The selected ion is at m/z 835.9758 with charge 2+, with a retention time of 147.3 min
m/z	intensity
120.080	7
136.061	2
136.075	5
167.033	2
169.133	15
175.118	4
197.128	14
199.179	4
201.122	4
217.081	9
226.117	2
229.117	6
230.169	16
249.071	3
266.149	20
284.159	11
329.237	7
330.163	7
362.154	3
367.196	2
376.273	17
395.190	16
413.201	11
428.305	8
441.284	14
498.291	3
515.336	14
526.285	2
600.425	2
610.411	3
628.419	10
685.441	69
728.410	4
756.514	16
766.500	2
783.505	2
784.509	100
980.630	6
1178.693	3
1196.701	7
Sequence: [+229.1629]-VVSIGVPVSELLDD
Confidence: secure, 99%
Modifications: a TMT 6/10/11-plex tag on the N-terminus
Chemical formula: C72[13C]4H128N15[15N]O25
Cleavages seen: 10 of 13
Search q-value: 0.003
Source protein: Alanine--tRNA ligase, cytoplasmic (AARS1, P49588)
Species: Homo sapiens
Observed mass: 1669.937 Da
Peak labels: 169.133 (int VP-CO), 197.128 (int VP), 201.122 (int SI), 217.081 (int SE), 229.117 (int LD), 230.169 (whole tag), 249.071 (y2), 266.149 (int PVS-H2O), 284.159 (int PVS), 329.237 (b1), 330.163 (int SEL), 362.154 (y3), 413.201 (int PVSE), 428.305 (b2), 515.336 (b3), 526.285 (int PVSEL), 600.425 (a4), 610.411 (b4-H2O), 628.419 (b4), 685.441 (b5), 756.514 (a6), 766.500 (b6-H2O), 784.509 (b6), 980.630 (b8), 1178.693 (b10-H2O), 1196.701 (b10)

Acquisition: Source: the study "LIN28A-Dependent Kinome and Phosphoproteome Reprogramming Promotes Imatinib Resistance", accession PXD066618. The analysed material came from Homo sapiens. Experimental condition: material: cells; medium: IMDM with GlutaMAX and 10% fetal bovine serum; extract: pSer/pThr phosphopeptides (Ti4+-IMAC). Proteins were proteolysed with trypsin. The instrument was Q Exactive Plus, and the fragmentation method was HCD.